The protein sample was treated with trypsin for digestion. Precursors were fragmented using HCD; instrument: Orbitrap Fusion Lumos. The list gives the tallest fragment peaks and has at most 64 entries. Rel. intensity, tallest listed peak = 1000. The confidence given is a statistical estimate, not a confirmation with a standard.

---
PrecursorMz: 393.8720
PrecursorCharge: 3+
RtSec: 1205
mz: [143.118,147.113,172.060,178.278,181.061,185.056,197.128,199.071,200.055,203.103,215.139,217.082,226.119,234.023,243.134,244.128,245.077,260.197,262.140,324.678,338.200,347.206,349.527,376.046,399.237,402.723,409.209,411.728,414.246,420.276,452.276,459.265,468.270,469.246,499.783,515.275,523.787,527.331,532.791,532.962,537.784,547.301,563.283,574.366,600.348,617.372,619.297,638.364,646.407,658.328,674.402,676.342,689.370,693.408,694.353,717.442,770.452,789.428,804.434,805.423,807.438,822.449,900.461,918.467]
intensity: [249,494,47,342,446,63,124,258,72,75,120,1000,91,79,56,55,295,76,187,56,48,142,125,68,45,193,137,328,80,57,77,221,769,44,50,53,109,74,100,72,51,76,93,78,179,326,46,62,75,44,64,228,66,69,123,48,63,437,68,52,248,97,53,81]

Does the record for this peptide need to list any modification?
No reportable modification.

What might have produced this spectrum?
DEIERKFDK, probability 0.99

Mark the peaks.
147.113 [y1+], 215.139 [internal EI-CO], 217.082 [a2+], 243.134 [internal EI], 244.128 [y2-H2O+], 245.077 [b2+], 262.140 [y2+], 338.200 [y5-H2O++], 347.206 [y5++], 399.237 [internal IER], 402.723 [y6-H2O++], 409.209 [y3+], 411.728 [y6++], 414.246 [internal ERK], 459.265 [y7-H2O++], 468.270 [y7++], 523.787 [y8-H2O++], 527.331 [internal IERK], 532.791 [y8++], 547.301 [internal RKFD], 693.408 [y5+], 804.434 [y6-H2O+], 805.423 [y6-NH3+], 822.449 [y6+], 900.461 [b7-H2O+], 918.467 [b7+]

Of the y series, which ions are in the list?
y1, y2, y3, y5, y6, y7 and y8.

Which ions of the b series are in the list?
b2 and b7.